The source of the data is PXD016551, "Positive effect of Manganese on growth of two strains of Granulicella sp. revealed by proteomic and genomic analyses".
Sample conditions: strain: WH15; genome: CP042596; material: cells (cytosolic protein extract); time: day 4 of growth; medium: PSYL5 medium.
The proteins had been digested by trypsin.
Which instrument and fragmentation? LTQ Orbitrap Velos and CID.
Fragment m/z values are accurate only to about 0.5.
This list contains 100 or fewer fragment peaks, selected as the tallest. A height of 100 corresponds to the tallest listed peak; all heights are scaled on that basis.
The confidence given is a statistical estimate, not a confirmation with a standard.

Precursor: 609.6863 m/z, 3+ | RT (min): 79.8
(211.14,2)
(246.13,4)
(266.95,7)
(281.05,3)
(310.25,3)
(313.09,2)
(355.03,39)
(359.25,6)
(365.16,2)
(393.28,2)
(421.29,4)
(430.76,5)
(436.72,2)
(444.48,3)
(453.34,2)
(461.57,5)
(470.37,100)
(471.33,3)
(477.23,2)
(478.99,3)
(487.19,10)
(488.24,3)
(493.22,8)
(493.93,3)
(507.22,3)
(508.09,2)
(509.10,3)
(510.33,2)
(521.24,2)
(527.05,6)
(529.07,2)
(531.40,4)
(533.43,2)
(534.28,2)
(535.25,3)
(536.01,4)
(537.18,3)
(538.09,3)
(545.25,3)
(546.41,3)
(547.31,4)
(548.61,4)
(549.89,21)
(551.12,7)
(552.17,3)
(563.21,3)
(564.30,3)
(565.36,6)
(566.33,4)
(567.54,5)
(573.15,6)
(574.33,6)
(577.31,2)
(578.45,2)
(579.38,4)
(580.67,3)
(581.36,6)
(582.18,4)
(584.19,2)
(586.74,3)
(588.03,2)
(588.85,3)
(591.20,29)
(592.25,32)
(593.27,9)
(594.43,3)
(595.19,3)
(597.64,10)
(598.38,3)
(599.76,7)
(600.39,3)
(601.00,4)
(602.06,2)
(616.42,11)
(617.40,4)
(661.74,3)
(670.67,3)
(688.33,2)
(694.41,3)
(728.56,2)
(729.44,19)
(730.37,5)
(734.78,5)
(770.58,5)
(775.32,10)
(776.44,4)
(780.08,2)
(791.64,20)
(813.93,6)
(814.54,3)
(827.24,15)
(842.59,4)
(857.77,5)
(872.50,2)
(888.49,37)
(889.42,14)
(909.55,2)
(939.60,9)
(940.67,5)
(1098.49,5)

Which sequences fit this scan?
- ISSMKDLLPLLEQIAR (confidence 0.99)

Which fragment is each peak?
246.13 is y2+; 359.25 is y3+; 470.37 is y8++; 487.19 is y4+; 488.24 is y4+ 13C; 547.31 is b5+; 549.89 is b10++; 597.64 is b11-H2O++; 616.42 is y5+; 617.40 is y5+ 13C; 729.44 is y6+; 730.37 is y6+ 13C; 775.32 is b7+; 776.44 is b7+ 13C; 791.64 is b14++; 827.24 is b15++; 842.59 is y7+; 888.49 is b8+; 889.42 is b8+ 13C; 939.60 is y8+; 940.67 is y8+ 13C

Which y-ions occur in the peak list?
y2, y3, y4, y5, y6, y7 and y8.

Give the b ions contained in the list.
b5, b7, b8, b10, b14 and b15.

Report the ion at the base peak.
The peak at m/z 470.37 is assigned to y8++, which represents the last 8 residues (PLLEQIAR), charge 2+.

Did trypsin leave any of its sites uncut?
Count: 1. Location: after K5.